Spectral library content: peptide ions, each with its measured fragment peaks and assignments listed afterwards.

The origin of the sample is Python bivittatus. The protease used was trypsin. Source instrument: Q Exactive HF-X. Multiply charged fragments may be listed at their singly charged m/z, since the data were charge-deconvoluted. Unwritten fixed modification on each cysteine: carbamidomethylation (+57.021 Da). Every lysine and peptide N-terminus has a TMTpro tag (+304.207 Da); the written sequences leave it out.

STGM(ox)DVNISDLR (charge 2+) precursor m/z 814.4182
1627.97 | 28
1627.83 | 25 (parent)
1612.81 | 3
1609.82 | 2
1563.83 | 100
1545.82 | 4
1519.81 | 1
1491.80 | 2
1473.71 | 2
1471.84 | 15
1470.70 | 4
1466.83 | 6
1466.69 | 9
1452.68 | 2
1431.69 | 2
1406.70 | 28
1402.69 | 34
1388.69 | 2
1385.67 | 5
1340.63 | 3 (b10)
1334.67 | 1
1331.66 | 2
1276.63 | 10 (b10-CH4SO)
1258.62 | 3
1251.72 | 2
1172.59 | 4 (y11-CH4SO)
1116.50 | 2
1074.57 | 3 (b8-CH4SO)
1071.54 | 2 (y10-CH4SO)
1045.52 | 2
1025.49 | 2 (b7)
1023.59 | 17
961.49 | 3 (b7-CH4SO)
931.48 | 2 (y8)
847.45 | 2 (b6-CH4SO)
816.46 | 15 (y7)
812.38 | 3 (b5)
756.43 | 2
748.38 | 8 (b5-CH4SO)
717.39 | 2 (y6)
701.41 | 3
694.37 | 3
604.38 | 10
603.38 | 3
576.39 | 6
575.38 | 2
551.39 | 2
490.29 | 12
451.32 | 9
392.25 | 5 (b1)
388.29 | 1
376.25 | 5
364.25 | 2 (a1)
348.26 | 3
323.22 | 3
305.21 | 6 (tag ion)
288.20 | 47 (y2)
271.18 | 3 (y2-NH3)
233.18 | 4
232.18 | 2
230.17 | 6
175.12 | 9 (y1)
158.09 | 1 (y1-NH3)
110.07 | 3
How sure: 0.99

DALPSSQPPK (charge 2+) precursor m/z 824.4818
1647.96 | 50 (parent)
1630.94 | 3
1491.84 | 18
1486.82 | 13
1473.82 | 3
1468.81 | 1
1418.79 | 1
1343.75 | 1
1228.72 | 2 (y9)
1157.68 | 2 (y8)
1044.60 | 30 (y7)
1027.58 | 3 (y7-NH3)
1026.59 | 1 (y7-H2O)
1003.54 | 24 (b7)
985.53 | 10 (b7-H2O)
975.54 | 6 (a7)
957.53 | 1
947.55 | 2 (y6)
892.51 | 5
889.48 | 2
887.48 | 1
884.47 | 2
875.48 | 6 (b6)
860.52 | 3 (y5)
857.47 | 4 (b6-H2O)
847.48 | 1 (a6)
815.48 | 2 (parent-H2O^2+)
788.45 | 5 (b5)
773.48 | 2 (y4)
770.44 | 1 (b5-H2O)
760.45 | 1 (a5)
756.46 | 5 (y4-NH3)
755.47 | 2 (y4-H2O)
701.42 | 2 (b4)
664.44 | 3
645.43 | 100 (y3)
644.42 | 2
627.42 | 3 (y3-H2O)
604.36 | 66 (b3)
603.36 | 1
586.35 | 1 (b3-H2O)
576.37 | 14 (a3)
548.37 | 17 (y2)
497.24 | 2 (int. PSSQP)
491.28 | 34 (b2)
490.31 | 2
489.30 | 1
488.30 | 1
487.30 | 1
485.29 | 4
484.29 | 2
463.28 | 4 (a2)
451.32 | 24 (y1)
420.24 | 22 (b1)
416.26 | 2
413.25 | 1
400.18 | 3 (int. PSSQ)
388.29 | 3
382.17 | 2
305.21 | 6 (tag ion)
233.18 | 5
232.18 | 2
230.17 | 8
209.60 | 1
How sure: 0.99

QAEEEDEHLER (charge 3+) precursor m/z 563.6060
1689.82 | 19
1257.54 | 11
1185.50 | 7 (y9)
1135.51 | 6 (b7)
1056.46 | 13 (y8)
1006.46 | 14 (b6)
976.42 | 18
958.41 | 5
927.42 | 12 (y7)
847.38 | 33
798.37 | 12 (y6)
781.35 | 5 (y6-NH3)
762.40 | 12 (b4)
734.29 | 13
696.37 | 22
683.35 | 21 (y5)
665.34 | 13 (y5-H2O)
633.35 | 24 (b3)
619.27 | 15
584.78 | 6
559.32 | 33
554.30 | 42 (y4)
546.32 | 9
531.79 | 8
531.32 | 9
504.31 | 33 (b2)
504.24 | 14
477.26 | 5
451.32 | 14
448.28 | 4
433.27 | 45 (b1)
431.26 | 8
417.25 | 20 (y3)
413.21 | 19
405.28 | 5 (a1)
404.70 | 5
399.22 | 5
388.29 | 4
334.69 | 19
326.18 | 7
323.22 | 14
322.24 | 6
305.21 | 13 (tag ion)
304.16 | 47 (y2)
288.20 | 8
269.12 | 4
267.11 | 5 (int. EH)
249.10 | 5 (int. EH-H2O)
241.08 | 8
233.18 | 7
230.17 | 12
221.10 | 7
217.14 | 4
210.67 | 4
210.66 | 13
201.09 | 5 (int. AE)
195.08 | 4
175.12 | 68 (y1)
158.09 | 12 (y1-NH3)
155.08 | 4
120.08 | 4
116.07 | 5
112.09 | 6 (imm(R-NH3))
110.07 | 100 (imm(H))
How sure: 0.99